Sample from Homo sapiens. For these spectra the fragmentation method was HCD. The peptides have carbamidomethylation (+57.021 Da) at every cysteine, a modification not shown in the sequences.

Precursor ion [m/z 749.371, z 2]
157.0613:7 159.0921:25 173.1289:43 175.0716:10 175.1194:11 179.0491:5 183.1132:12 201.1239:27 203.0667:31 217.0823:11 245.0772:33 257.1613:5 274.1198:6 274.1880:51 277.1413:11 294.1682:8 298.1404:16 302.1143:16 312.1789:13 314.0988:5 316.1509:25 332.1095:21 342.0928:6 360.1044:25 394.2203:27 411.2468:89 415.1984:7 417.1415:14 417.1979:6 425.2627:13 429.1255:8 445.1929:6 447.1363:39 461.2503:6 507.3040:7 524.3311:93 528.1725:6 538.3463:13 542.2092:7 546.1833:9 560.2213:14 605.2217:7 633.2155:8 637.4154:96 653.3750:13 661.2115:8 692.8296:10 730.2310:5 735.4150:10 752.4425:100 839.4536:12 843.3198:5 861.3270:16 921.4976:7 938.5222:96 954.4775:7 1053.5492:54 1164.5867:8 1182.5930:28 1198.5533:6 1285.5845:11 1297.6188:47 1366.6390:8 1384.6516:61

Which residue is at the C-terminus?
Valine, written V.

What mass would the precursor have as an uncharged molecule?
It comes to 1496.727 Da, via (m/z − 1.00728) × 2.

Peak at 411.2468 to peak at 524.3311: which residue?
That is a gap of 113.0843, so it matches leucine or isoleucine (L/I) (residue mass 113.0841).

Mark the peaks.
- y2, 274.1880
- y3, 411.2468
- y4, 524.3311
- y5, 637.4154
- y6, 752.4425
- y7, 938.5222
- y8, 1053.5492
- y9, 1182.5930
- y10, 1297.6188
- y11, 1384.6516
- y11++, 692.8296
- b2, 201.1239
- b3, 316.1509
- b4, 445.1929
- b5, 560.2213
- b7, 861.3270
- y2-NH3, 257.1613
- y3-NH3, 394.2203
- y4-NH3, 507.3040
- y6-NH3, 735.4150
- y7-NH3, 921.4976
- y7-NH3++, 461.2503
- y9-H2O, 1164.5867
- y11-H2O, 1366.6390
- b2-H2O, 183.1132
- b3-H2O, 298.1404
- b5-H2O, 542.2092
- b7-H2O, 843.3198
- a2, 173.1289
- a4, 417.1979
- internal SD-CO, 175.0716
- internal SD, 203.0667
- internal DE-CO, 217.0823
- internal DE, 245.0772
- internal DW-CO, 274.1198
- internal HR, 294.1682
- internal DW, 302.1143
- internal SDE-H2O, 314.0988
- internal SDE, 332.1095
- internal DED-H2O, 342.0928
- internal DED, 360.1044
- internal WDI, 415.1984
- internal DWD, 417.1415
- internal SDED, 447.1363
- internal DEDW, 546.1833
- imm(W), 159.0921

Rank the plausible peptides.
ISDEDWDIIHRV
Match confidence: firm